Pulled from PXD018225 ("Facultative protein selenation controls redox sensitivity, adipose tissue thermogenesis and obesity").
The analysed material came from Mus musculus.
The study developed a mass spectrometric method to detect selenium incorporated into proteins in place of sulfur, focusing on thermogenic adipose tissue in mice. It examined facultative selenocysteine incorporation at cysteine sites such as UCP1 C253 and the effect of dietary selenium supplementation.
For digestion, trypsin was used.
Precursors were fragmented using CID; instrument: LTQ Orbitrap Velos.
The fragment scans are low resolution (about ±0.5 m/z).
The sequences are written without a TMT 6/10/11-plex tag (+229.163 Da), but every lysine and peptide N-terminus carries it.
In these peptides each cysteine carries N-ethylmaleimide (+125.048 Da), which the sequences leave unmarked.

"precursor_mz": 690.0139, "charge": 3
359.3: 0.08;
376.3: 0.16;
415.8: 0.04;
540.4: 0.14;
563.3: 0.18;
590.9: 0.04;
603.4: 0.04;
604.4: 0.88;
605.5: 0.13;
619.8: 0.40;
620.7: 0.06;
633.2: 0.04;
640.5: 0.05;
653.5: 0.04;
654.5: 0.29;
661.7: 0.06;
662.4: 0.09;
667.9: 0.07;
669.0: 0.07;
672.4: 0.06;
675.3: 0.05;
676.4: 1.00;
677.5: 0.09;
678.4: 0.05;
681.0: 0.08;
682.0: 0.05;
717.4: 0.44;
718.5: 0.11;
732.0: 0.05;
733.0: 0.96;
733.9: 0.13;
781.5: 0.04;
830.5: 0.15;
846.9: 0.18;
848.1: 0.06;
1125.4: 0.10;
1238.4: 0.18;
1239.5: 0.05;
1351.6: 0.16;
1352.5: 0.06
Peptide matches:
1. CPCNCLLICK	99%
Modified residues: only the fixed ones
Formula: C85[13C]8H148N18[15N]2O24S4
Calculated monoisotopic mass: 2067.0067 Da
Cleavages seen: 5 of 9
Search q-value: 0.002
Neutral mass: 2067.020 Da
Assigned peaks: {"376.3": "y1", "415.8": "y4^2+", "563.3": "b5^2+", "604.4": "y2", "605.5": "y2 13C", "619.8": "b6^2+", "676.4": "b7^2+", "717.4": "y3", "718.5": "y3 13C", "733.0": "b8^2+", "830.5": "y4", "846.9": "b9^2+", "1125.4": "b5", "1238.4": "b6", "1239.5": "b6 13C", "1351.6": "b7", "1352.5": "b7 13C"}